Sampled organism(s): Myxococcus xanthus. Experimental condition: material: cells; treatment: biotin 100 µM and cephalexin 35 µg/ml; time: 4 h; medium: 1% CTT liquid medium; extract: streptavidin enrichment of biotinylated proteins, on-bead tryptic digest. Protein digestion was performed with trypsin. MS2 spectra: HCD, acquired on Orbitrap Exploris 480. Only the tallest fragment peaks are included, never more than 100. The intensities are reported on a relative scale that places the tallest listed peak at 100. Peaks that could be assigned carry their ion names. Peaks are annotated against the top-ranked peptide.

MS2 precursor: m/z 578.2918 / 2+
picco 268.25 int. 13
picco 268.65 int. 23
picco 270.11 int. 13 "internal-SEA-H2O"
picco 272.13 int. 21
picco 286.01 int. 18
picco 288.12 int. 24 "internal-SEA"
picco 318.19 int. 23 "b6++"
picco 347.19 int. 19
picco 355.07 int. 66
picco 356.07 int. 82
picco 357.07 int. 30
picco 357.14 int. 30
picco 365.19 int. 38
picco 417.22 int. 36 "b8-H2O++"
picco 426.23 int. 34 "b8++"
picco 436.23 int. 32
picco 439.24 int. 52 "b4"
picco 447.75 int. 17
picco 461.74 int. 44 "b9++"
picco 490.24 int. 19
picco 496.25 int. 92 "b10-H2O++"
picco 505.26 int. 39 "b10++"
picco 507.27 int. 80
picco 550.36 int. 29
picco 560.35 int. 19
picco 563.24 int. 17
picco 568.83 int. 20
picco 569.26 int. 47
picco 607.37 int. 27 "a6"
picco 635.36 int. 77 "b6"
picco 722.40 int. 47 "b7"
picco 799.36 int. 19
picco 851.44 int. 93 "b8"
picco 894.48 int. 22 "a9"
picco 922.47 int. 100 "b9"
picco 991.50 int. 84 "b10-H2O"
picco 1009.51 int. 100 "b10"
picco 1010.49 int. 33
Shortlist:
- GRPQPVSEASAG (confidence 99%)
Modified residues: none | Molecular formula: C47H78N16O18 | Precursor mass error: +0.9 ppm | Intensity explained: 57% | Organism: Myxococcus xanthus | Order not fixed by the main ion series: G1-Q4, P5-V6, A11-G12